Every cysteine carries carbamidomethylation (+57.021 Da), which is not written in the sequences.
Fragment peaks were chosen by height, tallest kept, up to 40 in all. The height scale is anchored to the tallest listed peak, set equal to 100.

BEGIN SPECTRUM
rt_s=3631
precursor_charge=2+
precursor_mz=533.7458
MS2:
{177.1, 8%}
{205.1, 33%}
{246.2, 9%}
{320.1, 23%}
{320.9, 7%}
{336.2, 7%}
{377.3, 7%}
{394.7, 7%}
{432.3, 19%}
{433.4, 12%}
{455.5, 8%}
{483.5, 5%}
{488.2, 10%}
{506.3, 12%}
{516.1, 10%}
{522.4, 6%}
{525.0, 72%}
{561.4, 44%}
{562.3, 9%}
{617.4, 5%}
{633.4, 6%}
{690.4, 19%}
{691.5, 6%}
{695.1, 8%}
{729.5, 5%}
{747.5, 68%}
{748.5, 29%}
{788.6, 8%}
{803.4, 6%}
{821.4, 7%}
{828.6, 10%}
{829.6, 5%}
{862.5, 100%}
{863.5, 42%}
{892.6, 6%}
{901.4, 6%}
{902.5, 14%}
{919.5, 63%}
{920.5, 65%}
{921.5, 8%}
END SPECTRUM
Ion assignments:
246.2 → y2
432.3 → y3
561.4 → y4
690.4 → y5
747.5 → y6
862.5 → y7
919.5 → y8
205.1 → b2
320.1 → b3
377.3 → b4
506.3 → b5
821.4 → b7
920.5 → b8
729.5 → y6-H2O
901.4 → y8-H2O
488.2 → b5-H2O
617.4 → b6-H2O
803.4 → b7-H2O
177.1 → a2
902.5 → y8-NH3 or b8-H2O
525.0 → precursor-H2O++
562.3 → y4 isotope
691.5 → y5 isotope
748.5 → y6 isotope
863.5 → y7 isotope
921.5 → b8 isotope
Top hit: FGDGEEWVK
Match probability: 0.99
Runners-up: n/a
Share of listed intensity explained: 87%; From protein: Dipicolinate synthase subunit B (HNR31_000709, A0A7W0BZB1); Taxon: Thermaerobacillus caldiproteolyticus

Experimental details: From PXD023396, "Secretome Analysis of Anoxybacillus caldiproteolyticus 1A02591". This sample is of Thermaerobacillus caldiproteolyticus origin. Sample details: strain: 1A02591; material: culture supernatant (secretome); medium: casein medium (0.3% casein, 0.2% yeast extract, artificial seawater, pH 7.5); time: 12 h growth at 55°C; extract: TCA/acetone precipitated proteins, trypsin digest; genome: JAEILW000000000. Peptides were produced with trypsin as the protease. Measured on LTQ Orbitrap Elite (CID). The fragment scans are low resolution (about ±0.5 m/z).